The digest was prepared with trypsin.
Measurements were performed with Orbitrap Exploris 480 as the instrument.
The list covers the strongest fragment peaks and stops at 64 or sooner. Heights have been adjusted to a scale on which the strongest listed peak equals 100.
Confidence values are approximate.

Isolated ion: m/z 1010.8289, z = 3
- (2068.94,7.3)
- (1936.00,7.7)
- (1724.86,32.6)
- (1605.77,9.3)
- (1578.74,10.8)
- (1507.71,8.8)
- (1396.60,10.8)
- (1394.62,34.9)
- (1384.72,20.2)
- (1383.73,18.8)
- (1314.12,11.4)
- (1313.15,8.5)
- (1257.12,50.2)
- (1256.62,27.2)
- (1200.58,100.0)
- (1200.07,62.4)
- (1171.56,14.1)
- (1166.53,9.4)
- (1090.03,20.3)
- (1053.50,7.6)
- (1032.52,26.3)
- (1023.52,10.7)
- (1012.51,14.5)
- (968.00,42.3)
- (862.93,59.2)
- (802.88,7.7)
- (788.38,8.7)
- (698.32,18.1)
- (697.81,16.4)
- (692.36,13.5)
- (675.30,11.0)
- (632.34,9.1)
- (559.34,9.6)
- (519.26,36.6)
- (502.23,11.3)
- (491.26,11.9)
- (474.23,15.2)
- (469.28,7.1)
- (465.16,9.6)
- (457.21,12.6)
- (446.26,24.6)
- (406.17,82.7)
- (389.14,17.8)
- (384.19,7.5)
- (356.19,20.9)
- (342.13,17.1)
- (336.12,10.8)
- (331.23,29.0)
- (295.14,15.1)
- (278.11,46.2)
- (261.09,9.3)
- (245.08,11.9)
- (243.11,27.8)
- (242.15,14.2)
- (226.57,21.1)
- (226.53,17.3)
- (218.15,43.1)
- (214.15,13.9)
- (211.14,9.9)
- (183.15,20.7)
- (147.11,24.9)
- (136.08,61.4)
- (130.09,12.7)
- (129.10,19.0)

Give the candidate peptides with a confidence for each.
YNQLLGYDEPIPEDGYRGEYVIDIAK
How sure: 0.99

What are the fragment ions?
129.10 (y1-H2O), 130.09 (y1-NH3), 136.08 (imm. Y), 147.11 (y1), 183.15 (PI-CO internal), 211.14 (PI internal), 214.15 (QL-CO internal), 218.15 (y2), 242.15 (QL internal), 243.11 (NQ internal), 245.08 (DE internal), 261.09 (b2-NH3), 278.11 (b2), 331.23 (y3), 336.12 (GYD internal), 342.13 (DEP internal), 356.19 (NQL internal), 389.14 (b3-NH3), 406.17 (b3), 446.26 (y4), 465.16 (GYDE internal), 469.28 (NQLL internal), 491.26 (a4), 502.23 (b4-NH3), 519.26 (b4), 559.34 (y5), 632.34 (b5), 692.36 (y12 2+), 862.93 (y15 2+), 968.00 (y17 2+), 1023.52 (y18-H2O 2+), 1032.52 (y18 2+), 1090.03 (y19 2+), 1171.56 (y20 2+), 1200.07 (y21 2+), 1200.58 (y21 2+ 13C), 1256.62 (y22 2+), 1257.12 (y22 2+ 13C), 1313.15 (y23 2+), 1383.73 (y12), 1724.86 (y15)

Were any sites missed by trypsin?
1 found, after R17.

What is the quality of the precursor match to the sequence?
Computed m/z 1010.8292, giving -0.3 ppm error.

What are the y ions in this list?
y1, y2, y3, y4, y5, y12, y15, y17, y18, y19, y20, y21, y22 and y23.

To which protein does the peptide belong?
Arginine--tRNA ligase (argS, H9UA12), residues 173 to 198.